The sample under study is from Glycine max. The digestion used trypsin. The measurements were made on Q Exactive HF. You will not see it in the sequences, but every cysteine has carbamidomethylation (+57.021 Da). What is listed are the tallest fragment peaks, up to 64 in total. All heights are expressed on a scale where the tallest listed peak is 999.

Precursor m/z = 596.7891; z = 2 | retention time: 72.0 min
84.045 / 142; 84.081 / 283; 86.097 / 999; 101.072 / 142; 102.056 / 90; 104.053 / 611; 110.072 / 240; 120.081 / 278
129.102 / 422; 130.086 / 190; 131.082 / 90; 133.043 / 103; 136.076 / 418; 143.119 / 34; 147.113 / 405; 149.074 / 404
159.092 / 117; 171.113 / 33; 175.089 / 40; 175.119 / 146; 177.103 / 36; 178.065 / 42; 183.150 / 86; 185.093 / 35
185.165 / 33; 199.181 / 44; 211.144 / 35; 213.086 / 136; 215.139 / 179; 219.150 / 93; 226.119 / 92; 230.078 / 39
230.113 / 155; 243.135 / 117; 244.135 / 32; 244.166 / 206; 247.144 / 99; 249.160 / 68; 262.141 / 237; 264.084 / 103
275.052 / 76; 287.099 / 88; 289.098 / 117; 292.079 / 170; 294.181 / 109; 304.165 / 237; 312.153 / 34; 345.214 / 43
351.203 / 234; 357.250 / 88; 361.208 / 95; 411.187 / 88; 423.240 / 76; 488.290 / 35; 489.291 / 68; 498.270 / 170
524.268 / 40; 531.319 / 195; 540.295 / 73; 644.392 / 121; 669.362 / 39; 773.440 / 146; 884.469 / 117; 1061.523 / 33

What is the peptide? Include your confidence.
MCQELGLVDK
How sure: 0.99

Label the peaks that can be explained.
- y1, 147.113
- y2, 262.141
- y3, 361.208
- y5, 531.319
- y6, 644.392
- y7, 773.440
- y9, 1061.523
- b2, 292.079
- y1-H2O, 129.102
- y1-NH3, 130.086
- y8-NH3, 884.469
- a2, 264.084
- imm. E-H2O, 84.045
- imm. K-NH3, 84.081
- imm. L/I, 86.097
- imm. Q, 101.072
- imm. E, 102.056
- imm. M, 104.053
- imm. C(cam), 133.043

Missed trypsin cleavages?
No, none.